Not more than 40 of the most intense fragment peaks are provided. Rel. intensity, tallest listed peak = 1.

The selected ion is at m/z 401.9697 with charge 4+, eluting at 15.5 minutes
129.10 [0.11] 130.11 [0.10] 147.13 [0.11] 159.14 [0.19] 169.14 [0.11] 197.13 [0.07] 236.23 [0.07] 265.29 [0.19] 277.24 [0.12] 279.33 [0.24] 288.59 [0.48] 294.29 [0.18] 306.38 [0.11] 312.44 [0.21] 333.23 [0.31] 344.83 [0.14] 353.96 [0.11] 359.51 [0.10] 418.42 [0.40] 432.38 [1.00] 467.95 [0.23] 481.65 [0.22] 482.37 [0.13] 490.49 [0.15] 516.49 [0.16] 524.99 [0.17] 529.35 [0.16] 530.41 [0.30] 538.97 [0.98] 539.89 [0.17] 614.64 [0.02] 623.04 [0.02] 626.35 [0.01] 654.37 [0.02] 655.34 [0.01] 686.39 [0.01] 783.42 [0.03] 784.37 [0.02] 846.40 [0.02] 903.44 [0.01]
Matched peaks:
ion	m/z
y1	147.13
y2	333.23
y4	529.35
y4 2+	265.29
b6 3+	288.59
b8 2+	538.97
y1-H2O	129.10
b2-NH3	277.24
b6-NH3	846.40
b2 or b4 2+	294.29
y3 or b6 2+	432.38
W immonium	159.14
Top candidate: HRHRFEVNPVWK
Estimated probability: 0.99
Molecular formula: C74H109N25O16
Monoisotopic mass: 1603.8484 Da
Precursor error: +0.8 ppm
Bond coverage: 4 of 11
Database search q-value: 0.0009
Source protein: CTP synthase 1 (CTPS1, P17812)
Position in protein: 478-489
Neutral mass: 1603.850 Da

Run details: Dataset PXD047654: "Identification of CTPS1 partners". This sample is of Homo sapiens origin. Sample details: strain: HEK293T; material: cells; extract: GFP-Trap immunoprecipitate, on-bead tryptic digest. Digest: trypsin. Data were collected with HCD fragmentation on Orbitrap Fusion. Fragment tolerance: 0.5 m/z.